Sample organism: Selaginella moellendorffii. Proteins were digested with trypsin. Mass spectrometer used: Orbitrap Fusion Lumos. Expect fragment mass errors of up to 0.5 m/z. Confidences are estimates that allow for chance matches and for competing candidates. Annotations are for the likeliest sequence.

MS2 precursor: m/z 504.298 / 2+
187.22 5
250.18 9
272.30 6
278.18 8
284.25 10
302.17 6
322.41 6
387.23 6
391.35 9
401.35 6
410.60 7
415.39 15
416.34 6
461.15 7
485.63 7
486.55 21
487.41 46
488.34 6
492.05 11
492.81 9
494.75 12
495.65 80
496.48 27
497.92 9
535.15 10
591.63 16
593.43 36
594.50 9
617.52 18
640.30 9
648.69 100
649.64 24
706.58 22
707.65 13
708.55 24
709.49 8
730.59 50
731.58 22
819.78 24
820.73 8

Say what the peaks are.
mz,ion
322.41,y2
593.43,y5
706.58,y6
819.78,y7
410.60,y7++
461.15,y8++
302.17,b3
415.39,b4
401.35,y7-H2O++
284.25,b3-H2O
495.65,prec-H2O++
416.34,b4 13C
594.50,y5 13C
707.65,y6 13C
820.73,y7 13C

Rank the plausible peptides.
1. STLISAIFR	0.99

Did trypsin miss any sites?
The peptide contains none.

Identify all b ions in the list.
b3 and b4.

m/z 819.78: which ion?
The signal at m/z 819.78 corresponds to y7, namely the last 7 residues (LISAIFR), charge 1+.

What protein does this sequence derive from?
ATP-binding cassette transporter, subfamily C, member 15, SmABCC15 (SmABCC15, D8RH21), residues 1073 to 1081; the same sequence is also encoded elsewhere (other genes: 3).